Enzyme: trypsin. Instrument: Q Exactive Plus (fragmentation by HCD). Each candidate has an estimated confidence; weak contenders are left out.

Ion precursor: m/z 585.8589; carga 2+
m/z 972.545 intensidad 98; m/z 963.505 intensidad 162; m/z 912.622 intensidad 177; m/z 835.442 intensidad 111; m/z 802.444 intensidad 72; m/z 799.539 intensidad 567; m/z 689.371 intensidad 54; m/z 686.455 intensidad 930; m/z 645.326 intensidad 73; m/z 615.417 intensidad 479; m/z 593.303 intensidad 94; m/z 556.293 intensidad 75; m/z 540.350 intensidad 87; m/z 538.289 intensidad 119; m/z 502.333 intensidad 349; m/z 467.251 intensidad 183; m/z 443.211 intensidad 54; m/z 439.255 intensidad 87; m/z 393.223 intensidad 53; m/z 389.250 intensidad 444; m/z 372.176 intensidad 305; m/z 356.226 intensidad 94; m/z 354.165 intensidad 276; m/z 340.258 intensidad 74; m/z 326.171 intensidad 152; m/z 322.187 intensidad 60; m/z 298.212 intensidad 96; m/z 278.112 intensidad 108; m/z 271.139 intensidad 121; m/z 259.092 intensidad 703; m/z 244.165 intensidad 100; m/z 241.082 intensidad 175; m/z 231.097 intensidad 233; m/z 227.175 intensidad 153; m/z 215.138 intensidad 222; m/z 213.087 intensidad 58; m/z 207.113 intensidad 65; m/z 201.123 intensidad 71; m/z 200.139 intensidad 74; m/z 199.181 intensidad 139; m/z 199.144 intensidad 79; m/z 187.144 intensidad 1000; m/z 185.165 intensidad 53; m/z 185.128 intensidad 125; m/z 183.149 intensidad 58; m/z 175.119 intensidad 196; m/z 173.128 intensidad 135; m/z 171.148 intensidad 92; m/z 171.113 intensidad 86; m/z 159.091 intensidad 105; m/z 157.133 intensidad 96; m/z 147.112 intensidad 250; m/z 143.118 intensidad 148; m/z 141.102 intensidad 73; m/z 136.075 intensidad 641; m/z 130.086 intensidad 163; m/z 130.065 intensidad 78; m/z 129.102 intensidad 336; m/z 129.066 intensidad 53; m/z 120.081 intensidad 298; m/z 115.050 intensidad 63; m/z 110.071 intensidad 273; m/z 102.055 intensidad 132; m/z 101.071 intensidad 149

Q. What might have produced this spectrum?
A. EEILALIK(+114.04)K
Match confidence: 0.99
Could also be: none

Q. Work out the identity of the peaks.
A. {"147.112": "y1", "389.250": "y2", "502.333": "y3", "615.417": "y4", "686.455": "y5", "799.539": "y6", "912.622": "y7", "259.092": "b2", "372.176": "b3", "556.293": "b5", "129.102": "y1-H2O", "130.086": "y1-NH3", "241.082": "b2-H2O", "354.165": "b3-H2O", "467.251": "b4-H2O", "538.289": "b5-H2O", "102.055": "a1", "231.097": "a2", "157.133": "internal LA-CO", "185.128": "internal LA", "199.181": "internal IL-CO", "227.175": "internal IL", "298.212": "internal ILA", "356.226": "internal IK(+114.04)", "540.350": "internal ALIK(+114.04)"}